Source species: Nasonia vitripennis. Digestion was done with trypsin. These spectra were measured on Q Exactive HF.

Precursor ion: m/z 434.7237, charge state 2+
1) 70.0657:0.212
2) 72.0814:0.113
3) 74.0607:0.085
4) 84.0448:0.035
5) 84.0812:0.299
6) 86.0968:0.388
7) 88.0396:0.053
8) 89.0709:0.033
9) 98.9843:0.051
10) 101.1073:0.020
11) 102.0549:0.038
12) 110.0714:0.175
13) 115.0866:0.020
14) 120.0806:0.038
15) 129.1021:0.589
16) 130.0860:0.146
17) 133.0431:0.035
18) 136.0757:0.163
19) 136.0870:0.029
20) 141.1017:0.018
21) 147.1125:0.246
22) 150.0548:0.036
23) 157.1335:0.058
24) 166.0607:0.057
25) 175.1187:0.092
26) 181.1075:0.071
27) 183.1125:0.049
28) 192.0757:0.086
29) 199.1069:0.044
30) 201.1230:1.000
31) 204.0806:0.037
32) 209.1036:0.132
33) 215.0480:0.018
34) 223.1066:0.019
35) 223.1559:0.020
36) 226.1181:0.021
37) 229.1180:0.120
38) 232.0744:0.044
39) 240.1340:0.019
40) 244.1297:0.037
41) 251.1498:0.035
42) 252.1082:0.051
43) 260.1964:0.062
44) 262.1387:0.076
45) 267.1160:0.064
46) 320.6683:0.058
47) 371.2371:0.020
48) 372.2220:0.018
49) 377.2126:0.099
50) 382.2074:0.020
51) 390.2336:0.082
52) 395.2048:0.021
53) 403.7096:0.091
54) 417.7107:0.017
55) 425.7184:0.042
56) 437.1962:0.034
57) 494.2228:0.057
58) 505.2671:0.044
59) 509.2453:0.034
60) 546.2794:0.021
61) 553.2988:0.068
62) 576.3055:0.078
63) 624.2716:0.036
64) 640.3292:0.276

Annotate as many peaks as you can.
147.1125 y1 | 262.1387 y2 | 390.2336 y3 | 553.2988 y4 | 640.3292 y5 | 320.6683 y5(2+) | 377.2126 y6(2+) | 229.1180 b2 | 129.1021 y1-18 | 130.0860 y1-17 | 244.1297 y2-18 | 372.2220 y3-18 | 88.0396 a1 | 201.1230 a2 | 425.7184 prec-18(2+) | 494.2228 internal SYKD | 84.0812 immonium K-17 | 86.0968 immonium L/I | 101.1073 immonium K | 136.0757 immonium Y

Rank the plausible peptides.
DLSYKDK [0.99]

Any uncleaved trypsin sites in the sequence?
1, on the C-terminal side of K5.